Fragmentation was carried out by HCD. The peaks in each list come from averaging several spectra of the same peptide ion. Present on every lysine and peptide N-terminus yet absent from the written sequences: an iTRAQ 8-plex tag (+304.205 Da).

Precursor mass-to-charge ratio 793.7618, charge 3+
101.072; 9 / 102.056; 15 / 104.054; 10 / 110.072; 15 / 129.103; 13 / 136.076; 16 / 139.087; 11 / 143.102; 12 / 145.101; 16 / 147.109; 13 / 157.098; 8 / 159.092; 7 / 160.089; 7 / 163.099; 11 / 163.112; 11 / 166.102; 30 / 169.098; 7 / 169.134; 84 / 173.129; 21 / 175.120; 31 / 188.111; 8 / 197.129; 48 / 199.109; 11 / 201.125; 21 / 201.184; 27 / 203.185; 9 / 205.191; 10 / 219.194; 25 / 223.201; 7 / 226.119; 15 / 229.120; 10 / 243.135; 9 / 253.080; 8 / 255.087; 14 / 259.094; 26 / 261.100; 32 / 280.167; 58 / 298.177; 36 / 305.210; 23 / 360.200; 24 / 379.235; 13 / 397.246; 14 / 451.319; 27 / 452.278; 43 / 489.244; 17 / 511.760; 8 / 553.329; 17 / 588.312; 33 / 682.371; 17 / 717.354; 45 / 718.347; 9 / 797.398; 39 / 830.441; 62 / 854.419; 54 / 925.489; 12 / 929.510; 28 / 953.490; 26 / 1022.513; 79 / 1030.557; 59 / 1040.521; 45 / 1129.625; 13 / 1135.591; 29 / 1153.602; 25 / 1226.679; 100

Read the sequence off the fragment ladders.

From precursor m/z 793.7618 and charge 3+, the neutral mass comes to 2378.264 Da.

y ladder (C-terminus first), start = water + proton (19.018):
y1 175.120: +156.102 = R
y3 360.200: +185.080 = a gap that may be A + N, or G + Q (this step gives no order)
y4 489.244: +129.044 = E
y5 588.312: +99.068 = V
y6 717.354: +129.042 = E
y7 830.441: +113.087 = L/I
y8 929.510: +99.069 = V
y9 1030.557: +101.047 = T
y10 1129.625: +99.068 = V
y11 1226.679: +97.054 = P
Between the last y ion and the whole peptide (MH+): 1152.59 = residues not identified by this step

b ions, from the N-terminus, starting at a proton (1.007):
b1 452.278: +451.271 = F with the terminal +304.21
b2 553.329: +101.051 = T
b3 682.371: +129.042 = E
b4 797.398: +115.027 = D
b5 854.419: +57.021 = G
b6 953.490: +99.071 = V
b7 1040.521: +87.031 = S
b8 1153.602: +113.081 = L/I

Combined: FTEDGVSLPVTVLEVE{185.080}R. These steps give only the mass of each gap. Read L as L or I.

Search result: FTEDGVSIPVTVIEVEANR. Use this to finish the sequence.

185.080 Da is AN, whose residues add up to 185.080.
Total: 2378.264 Da calculated, 2378.264 Da from the precursor.

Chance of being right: 0.99
Interpreted peaks: immonium E at 102.056; internal-GV-CO at 129.103; internal-GV at 157.098; internal-PV-CO at 169.134; internal-SI-CO at 173.129; y1 at 175.120; internal-PV at 197.129; internal-SI at 201.125; internal-EV at 229.120; internal-IE at 243.135; internal-SIP-H2O at 280.167; internal-SIP at 298.177; intact tag at 305.210; y3 at 360.200; internal-VSIP at 397.246; b1 at 452.278; y4 at 489.244; b2 at 553.329; y5 at 588.312; b3 at 682.371; y6 at 717.354; y6 M+1 at 718.347; b4 at 797.398; y7 at 830.441; b5 at 854.419; a6 at 925.489; y8 at 929.510; b6 at 953.490; b7-H2O at 1022.513; y9 at 1030.557; b7 at 1040.521; y10 at 1129.625; b8-H2O at 1135.591; b8 at 1153.602; y11 at 1226.679